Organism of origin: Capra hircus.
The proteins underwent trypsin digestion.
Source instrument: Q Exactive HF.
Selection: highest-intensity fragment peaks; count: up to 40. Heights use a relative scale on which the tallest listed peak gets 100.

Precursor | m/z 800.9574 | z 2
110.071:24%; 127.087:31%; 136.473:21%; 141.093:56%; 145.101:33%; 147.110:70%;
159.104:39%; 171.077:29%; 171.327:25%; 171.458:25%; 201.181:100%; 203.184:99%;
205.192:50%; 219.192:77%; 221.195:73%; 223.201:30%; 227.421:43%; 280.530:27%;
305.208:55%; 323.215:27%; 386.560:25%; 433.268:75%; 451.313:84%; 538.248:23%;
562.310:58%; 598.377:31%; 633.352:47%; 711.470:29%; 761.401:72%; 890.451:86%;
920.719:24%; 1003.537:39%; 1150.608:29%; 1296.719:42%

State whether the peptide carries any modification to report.
Yes - an iTRAQ 8-plex tag on the N-terminus and an iTRAQ 8-plex tag on K8.

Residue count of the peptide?
Its length is 8 residues.

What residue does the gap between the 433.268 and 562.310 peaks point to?
Gap 129.042: glutamate (E), residue mass 129.043.

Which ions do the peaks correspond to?
890.451 [b5], 451.313 [y1], 433.268 [b1], 761.401 [b4], 562.310 [b2], 633.352 [b3], 1003.537 [b6], 598.377 [y2], 1150.608 [b7], 711.470 [y3]

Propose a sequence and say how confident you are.
(+304.21)-QEAQELFK(+304.21)
Estimated confidence: 99%

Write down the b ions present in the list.
b1, b2, b3, b4, b5, b6 and b7.

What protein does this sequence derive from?
Crooked neck-like protein 1 (A0A8C2NZJ8), residues 285 to 292; number of other genes with the same peptide: 1.

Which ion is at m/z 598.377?
m/z 598.377, ion y2, the last 2 residues (FK), charge 1+.

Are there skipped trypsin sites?
It has none.